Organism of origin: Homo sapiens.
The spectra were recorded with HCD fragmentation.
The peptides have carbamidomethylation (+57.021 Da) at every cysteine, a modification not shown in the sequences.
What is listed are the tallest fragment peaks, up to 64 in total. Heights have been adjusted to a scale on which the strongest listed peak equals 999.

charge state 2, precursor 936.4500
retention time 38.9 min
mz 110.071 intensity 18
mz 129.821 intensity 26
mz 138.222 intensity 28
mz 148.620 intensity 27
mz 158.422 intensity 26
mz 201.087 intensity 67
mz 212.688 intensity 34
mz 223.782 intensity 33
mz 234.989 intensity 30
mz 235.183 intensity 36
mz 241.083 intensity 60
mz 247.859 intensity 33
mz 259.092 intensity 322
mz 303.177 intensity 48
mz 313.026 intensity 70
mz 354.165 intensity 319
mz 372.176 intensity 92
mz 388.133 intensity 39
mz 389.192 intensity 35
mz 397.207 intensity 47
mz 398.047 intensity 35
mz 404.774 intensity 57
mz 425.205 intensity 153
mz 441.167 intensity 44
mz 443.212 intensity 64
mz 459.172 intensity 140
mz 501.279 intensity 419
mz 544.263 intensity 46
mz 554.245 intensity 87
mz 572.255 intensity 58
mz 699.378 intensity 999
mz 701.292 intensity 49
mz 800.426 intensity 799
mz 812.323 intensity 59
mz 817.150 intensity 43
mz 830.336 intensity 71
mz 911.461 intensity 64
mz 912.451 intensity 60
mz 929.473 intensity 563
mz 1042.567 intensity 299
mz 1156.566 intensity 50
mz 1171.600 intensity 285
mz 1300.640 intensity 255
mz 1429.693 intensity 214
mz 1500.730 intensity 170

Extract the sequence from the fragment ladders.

For precursor m/z 936.4500 and charge 2+: neutral mass 1870.885 Da.

Series: y; read from: C-terminus; start: water plus a proton (19.018):
y2 303.177: +284.159 = possibly Q + R (order not shown)
y4 501.279: +198.102 = possibly P + T (order not shown)
y6 699.378: +198.099 = possibly P + T (order not shown)
y7 800.426: +101.048 = T
y8 929.473: +129.047 = E
y10 1171.600: +242.127 = possibly E + L/I, or K + N (order not shown)
y11 1300.640: +129.040 = E
y12 1429.693: +129.053 = E
y13 1500.730: +71.037 = A
Delta (MH+ - last y): 371.16 = unidentified residues

b series, N-terminal end first, starting from the mass of a proton (1.007):
b2 259.092: +258.085 = maybe E + E
b3 372.176: +113.084 = L/I
b4 443.212: +71.036 = A
b5 572.255: +129.043 = E
b6 701.292: +129.037 = E
b7 830.336: +129.044 = E

From b 830.336, y 929.473 and the neutral mass: 113.09 = L/I

Together the steps give {258.085}LAEEELET{198.099}{198.102}{284.159}, with each open stretch written as its mass. Leu and Ile weigh the same, so both are written L.

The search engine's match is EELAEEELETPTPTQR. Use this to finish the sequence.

The gap of 258.085 is EE, calculated 258.085.
The gap of 198.099 is PT, calculated 198.100.
The gap of 198.102 is PT, calculated 198.100.
The gap of 284.159 is QR, calculated 284.160.
The whole peptide comes to 1870.880 Da, against 1870.885 measured.

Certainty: 99%
Annotation: 201.087 is int(AE), 241.083 is b2-H2O, 259.092 is b2, 303.177 is y2, 354.165 is b3-H2O, 372.176 is b3, 388.133 is int(EEE), 397.207 is int(TPTP), 425.205 is b4-H2O, 443.212 is b4, 459.172 is int(AEEE), 501.279 is y4, 544.263 is a5, 554.245 is b5-H2O, 572.255 is b5, 699.378 is y6, 701.292 is b6, 800.426 is y7, 812.323 is b7-H2O, 830.336 is b7, 911.461 is y8-H2O, 912.451 is y8-NH3, 929.473 is y8, 1171.600 is y10, 1300.640 is y11, 1429.693 is y12, 1500.730 is y13